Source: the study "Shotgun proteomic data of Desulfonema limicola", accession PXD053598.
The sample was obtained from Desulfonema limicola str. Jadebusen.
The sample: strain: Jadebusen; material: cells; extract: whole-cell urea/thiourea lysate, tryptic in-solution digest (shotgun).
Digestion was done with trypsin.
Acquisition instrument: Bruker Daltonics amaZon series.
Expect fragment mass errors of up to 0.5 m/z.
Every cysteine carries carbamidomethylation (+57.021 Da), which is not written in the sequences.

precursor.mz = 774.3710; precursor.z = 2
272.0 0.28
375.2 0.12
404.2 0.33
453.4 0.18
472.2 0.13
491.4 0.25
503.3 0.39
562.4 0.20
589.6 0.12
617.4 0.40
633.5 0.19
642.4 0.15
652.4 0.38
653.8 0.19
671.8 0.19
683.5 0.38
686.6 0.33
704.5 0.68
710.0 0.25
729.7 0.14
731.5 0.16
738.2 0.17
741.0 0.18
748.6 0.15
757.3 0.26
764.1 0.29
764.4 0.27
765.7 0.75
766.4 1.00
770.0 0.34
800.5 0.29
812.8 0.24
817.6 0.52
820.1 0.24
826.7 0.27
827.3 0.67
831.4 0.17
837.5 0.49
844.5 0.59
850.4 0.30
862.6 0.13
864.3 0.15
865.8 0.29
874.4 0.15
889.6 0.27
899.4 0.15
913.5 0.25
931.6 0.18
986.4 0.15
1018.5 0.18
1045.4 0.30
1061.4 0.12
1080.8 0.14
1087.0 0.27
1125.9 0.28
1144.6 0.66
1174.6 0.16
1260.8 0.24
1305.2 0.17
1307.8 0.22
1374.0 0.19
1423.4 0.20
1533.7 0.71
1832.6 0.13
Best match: ELMEEVISNVDNR
Est. probability: 0.99
Monoisotopic mass: 1546.7297 Da
Cleavages seen: 6 of 12
Taxon: Desulfonema limicola
Measured neutral mass: 1546.727 Da
Order not fixed by the main ion series: L2-M3, E4-V6, N9-V10, D11-R13
Ion assignments: precursor-H2O++ at 765.7; y(6) at 704.5; b(10) at 1144.6; b(7) at 844.5; y(7) at 817.6; y(5) at 617.4; y(4) or b(4) at 503.3; y(3) at 404.2; y(9) or b(9) at 1045.4; y(7)-NH3 at 800.5; y(12)++ at 710.0; b(8)-H2O at 913.5; b(8) at 931.6; b(6) at 731.5; y(10) at 1174.6; y(8)-NH3 at 899.4